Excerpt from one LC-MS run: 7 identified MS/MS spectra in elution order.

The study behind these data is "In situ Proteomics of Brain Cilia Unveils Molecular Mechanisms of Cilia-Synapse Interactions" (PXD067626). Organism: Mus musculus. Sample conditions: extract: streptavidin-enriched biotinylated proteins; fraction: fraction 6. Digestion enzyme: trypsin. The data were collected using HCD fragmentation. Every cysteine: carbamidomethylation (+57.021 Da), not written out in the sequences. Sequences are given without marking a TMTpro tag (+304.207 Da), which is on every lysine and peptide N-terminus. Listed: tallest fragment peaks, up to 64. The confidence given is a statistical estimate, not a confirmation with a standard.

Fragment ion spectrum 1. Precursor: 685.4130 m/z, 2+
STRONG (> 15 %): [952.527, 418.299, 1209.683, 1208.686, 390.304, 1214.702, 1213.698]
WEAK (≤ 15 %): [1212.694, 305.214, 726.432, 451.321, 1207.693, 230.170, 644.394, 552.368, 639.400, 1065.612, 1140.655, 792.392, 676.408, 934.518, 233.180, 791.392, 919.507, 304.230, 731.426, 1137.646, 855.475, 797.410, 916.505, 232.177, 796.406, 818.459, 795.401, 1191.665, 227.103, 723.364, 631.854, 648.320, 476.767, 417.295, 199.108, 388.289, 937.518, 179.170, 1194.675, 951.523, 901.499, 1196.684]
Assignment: LPESSTK, 0.95
Peak annotations: internal PE-CO = 199.108, internal PE = 227.103, cleaved tag = 305.214, a1+ = 390.304, b1+ = 418.299, y1+ = 451.321, y6++ = 476.767, y2+ = 552.368, y3+ = 639.400, b3+ = 644.394, precursor-H2O++ = 676.408, y4+ = 726.432, b4+ = 731.426, b5+ = 818.459, y5+ = 855.475, b6-H2O+ = 901.499, b6+ = 919.507, y6-H2O+ = 934.518, y6+ = 952.527

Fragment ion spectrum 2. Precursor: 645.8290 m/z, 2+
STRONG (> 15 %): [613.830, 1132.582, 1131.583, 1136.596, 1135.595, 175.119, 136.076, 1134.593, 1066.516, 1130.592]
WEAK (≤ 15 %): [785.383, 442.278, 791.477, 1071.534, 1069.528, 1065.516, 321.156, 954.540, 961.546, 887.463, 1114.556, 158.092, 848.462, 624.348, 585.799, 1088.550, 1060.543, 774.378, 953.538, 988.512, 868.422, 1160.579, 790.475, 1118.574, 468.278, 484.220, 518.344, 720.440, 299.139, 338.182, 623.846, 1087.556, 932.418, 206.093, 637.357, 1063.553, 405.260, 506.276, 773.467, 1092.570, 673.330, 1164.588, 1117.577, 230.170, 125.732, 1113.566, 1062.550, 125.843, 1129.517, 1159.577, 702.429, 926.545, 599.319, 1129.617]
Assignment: YMADM(+15.99)IAR, 0.90
Peak annotations: Y immonium = 136.076, y1-NH3+ = 158.092, y1+ = 175.119, y4-CH4SO+ = 442.278, b1+ = 468.278, y4+ = 506.276, b2+ = 599.319, precursor-CH4SO++ = 613.830, b4+ = 785.383, b5-CH4SO+ = 868.422, b5+ = 932.418

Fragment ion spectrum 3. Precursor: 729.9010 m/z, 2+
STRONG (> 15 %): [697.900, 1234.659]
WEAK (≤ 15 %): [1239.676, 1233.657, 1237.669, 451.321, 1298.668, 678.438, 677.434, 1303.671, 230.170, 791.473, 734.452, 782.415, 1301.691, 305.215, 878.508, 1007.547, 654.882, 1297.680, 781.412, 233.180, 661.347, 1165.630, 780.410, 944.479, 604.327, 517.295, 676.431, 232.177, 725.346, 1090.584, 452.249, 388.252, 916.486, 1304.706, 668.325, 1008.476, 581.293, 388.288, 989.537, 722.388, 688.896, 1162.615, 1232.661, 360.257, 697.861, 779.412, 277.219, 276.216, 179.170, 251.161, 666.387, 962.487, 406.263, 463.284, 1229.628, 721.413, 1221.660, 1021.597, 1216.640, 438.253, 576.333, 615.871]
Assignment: M(+15.99)ESGPWK, 0.90
Peak annotations: cleaved tag = 305.215, y1+ = 451.321, b1+ = 452.249, b2-CH4SO+ = 517.295, b2+ = 581.293, b3-CH4SO+ = 604.327, b4-CH4SO+ = 661.347, b3+ = 668.325, precursor-CH4SO++ = 697.900, b4+ = 725.346, y3+ = 734.452, y4+ = 791.473, y5+ = 878.508, b6-CH4SO+ = 944.479, y6-H2O+ = 989.537, y6+ = 1007.547, b6+ = 1008.476

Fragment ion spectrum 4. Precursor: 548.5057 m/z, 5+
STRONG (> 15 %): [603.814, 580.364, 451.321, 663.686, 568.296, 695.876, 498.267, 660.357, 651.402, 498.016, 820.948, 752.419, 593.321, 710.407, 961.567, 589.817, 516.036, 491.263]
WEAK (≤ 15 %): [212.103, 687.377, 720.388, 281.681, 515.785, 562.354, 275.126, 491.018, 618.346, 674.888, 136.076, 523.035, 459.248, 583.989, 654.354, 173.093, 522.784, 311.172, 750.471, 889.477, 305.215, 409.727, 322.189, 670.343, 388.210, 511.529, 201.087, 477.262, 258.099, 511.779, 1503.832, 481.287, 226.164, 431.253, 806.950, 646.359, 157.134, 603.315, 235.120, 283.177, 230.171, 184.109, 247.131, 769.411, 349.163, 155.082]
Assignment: RDQNYPGAIAIHHPNVAEK, 0.99
Peak annotations: Y immonium = 136.076, internal PG = 155.082, internal AE-CO = 173.093, internal PN-CO = 184.109, internal AE = 201.087, internal PN = 212.103, y1++ = 226.164, internal HP = 235.120, internal HH-CO = 247.131, internal HH = 275.126, y2-H2O++ = 281.681, cleaved tag = 305.215, internal PNV = 311.172, internal AIH = 322.189, internal HPN = 349.163, internal IHH = 388.210, b4++ = 409.727, y1+ = 451.321, internal AIHH = 459.248, y6++ = 481.287, b5++ = 491.263, y2-H2O+ = 562.354, b7++ = 568.296, y2+ = 580.364, b13+++ = 593.321, b8++ = 603.814, y8++ = 618.346, y3+ = 651.402, b9++ = 660.357, b15+++ = 663.686, y9++ = 674.888, b3-NH3+ = 687.377, b10++ = 695.876, y10++ = 710.407, b17+++ = 720.388, y4+ = 750.471, b11++ = 752.419, b12++ = 820.948, b13++ = 889.477, y6+ = 961.567, b11+ = 1503.832

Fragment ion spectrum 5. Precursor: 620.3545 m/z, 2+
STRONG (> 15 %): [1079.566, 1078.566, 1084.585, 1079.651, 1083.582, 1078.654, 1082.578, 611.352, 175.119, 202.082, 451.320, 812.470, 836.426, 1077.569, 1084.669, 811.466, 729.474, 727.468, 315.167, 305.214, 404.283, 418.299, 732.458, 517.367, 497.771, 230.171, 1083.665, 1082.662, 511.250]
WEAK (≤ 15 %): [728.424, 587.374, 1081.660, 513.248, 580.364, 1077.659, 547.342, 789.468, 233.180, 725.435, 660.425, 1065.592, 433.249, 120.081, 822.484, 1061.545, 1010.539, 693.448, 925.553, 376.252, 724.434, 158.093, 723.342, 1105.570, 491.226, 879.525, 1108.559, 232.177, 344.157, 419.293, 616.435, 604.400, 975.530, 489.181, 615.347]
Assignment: VLSQFGER, 0.99
Peak annotations: F immonium = 120.081, y1-NH3+ = 158.093, y1+ = 175.119, cleaved tag = 305.214, y3-NH3+ = 344.157, b1+ = 404.283, y4-NH3+ = 491.226, b2+ = 517.367, b3+ = 604.400, precursor-H2O++ = 611.352, y6+ = 723.342, b4+ = 732.458, y7+ = 836.426, b5+ = 879.525, b7+ = 1065.592

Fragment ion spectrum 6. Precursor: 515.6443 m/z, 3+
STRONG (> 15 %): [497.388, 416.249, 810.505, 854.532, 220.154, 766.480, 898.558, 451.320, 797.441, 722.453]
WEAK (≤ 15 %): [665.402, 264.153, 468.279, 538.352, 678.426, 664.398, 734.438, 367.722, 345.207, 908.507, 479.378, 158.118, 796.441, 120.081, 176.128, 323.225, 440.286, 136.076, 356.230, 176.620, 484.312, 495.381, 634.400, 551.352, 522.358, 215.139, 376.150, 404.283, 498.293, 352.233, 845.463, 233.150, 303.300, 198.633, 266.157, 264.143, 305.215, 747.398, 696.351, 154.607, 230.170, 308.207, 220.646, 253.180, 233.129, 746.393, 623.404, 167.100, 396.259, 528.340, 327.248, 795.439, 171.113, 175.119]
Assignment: VFIEDVSK, 0.90
Peak annotations: F immonium = 120.081, cleaved tag = 305.215, y4-H2O++ = 367.722, b1+ = 404.283, y1+ = 451.320, y2+ = 538.352, b2+ = 551.352, y4-H2O+ = 734.438, b5+ = 908.507

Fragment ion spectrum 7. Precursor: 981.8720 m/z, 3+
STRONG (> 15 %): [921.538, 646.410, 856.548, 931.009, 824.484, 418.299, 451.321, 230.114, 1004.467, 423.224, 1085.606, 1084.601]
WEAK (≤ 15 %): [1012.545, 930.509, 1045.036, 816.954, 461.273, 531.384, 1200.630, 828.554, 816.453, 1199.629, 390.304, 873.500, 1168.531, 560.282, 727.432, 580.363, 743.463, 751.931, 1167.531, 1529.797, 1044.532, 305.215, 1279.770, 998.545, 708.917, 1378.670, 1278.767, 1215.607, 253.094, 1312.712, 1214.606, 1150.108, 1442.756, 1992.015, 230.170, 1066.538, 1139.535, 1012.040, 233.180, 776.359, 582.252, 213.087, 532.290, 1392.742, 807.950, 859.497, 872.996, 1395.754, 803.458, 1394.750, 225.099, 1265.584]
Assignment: IIDPLPPIDHSEIDYPPFEK, 0.99
Peak annotations: internal DP = 213.087, internal HS = 225.099, internal DH = 253.094, cleaved tag = 305.215, a1+ = 390.304, b1+ = 418.299, internal DPLP = 423.224, y1+ = 451.321, y5++ = 461.273, b2+ = 531.384, internal PPIDH = 560.282, y2+ = 580.363, b3+ = 646.410, y3+ = 727.432, b4+ = 743.463, b11++ = 751.931, b12++ = 816.453, b12++ 13C = 816.954, y4+ = 824.484, a5+ = 828.554, b5+ = 856.548, b13++ = 872.996, y5+ = 921.538, b14++ = 930.509, b15++ = 1012.040, y15++ = 1044.532, y15++ 13C = 1045.036, y6+ = 1084.601, y6+ 13C = 1085.606, y7+ = 1199.629, y7+ 13C = 1200.630, b9+ = 1278.767, b9+ 13C = 1279.770, y8+ = 1312.712